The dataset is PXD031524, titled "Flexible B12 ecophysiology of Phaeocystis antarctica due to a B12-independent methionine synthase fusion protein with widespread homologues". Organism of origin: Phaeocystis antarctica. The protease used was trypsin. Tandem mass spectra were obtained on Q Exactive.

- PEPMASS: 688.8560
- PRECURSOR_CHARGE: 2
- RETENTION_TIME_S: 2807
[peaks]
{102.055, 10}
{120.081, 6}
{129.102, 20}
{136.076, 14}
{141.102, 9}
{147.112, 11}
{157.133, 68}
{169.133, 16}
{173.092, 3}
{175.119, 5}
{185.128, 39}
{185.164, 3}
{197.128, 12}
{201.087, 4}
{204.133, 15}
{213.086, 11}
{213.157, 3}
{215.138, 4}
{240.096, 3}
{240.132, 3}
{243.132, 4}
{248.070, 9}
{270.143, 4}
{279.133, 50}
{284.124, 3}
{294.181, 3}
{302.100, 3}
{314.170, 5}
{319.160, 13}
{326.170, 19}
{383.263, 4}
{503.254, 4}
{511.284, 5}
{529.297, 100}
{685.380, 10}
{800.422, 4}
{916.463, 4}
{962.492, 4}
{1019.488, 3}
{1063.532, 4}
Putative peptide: AIETYNGVPLDGK
Reliability: near certain, 99%
PTMs: none; Formula: C61H97N15O21; Error: -0.7 ppm; Share of listed intensity explained: 73%; From protein: RRM domain-containing protein (PANT1444_LOCUS9762, A0A7S0EK12); Position in protein: 161-173; Neutral mass: 1375.697 Da; Order taken from the database: A1-I2, Y5-N6, G7-V8, P9-L10
Annotation: y1+ +K at 147.112, y2+ +G at 204.133, y3+ +D at 319.160, y5+ +PL at 529.297, y7+ +GV at 685.380, y9+ +YN at 962.492, y10+ +T at 1063.532, b2+ +AI at 185.128, b3+ +E at 314.170, y1-H2O+ at 129.102, y5-H2O+ at 511.284, a2+ at 157.133, int(VP-CO) at 169.133, int(VP) at 197.128, int(IE-CO) at 215.138, int(IE) at 243.132, int(PLD) at 326.170, imm E at 102.055, imm Y at 136.076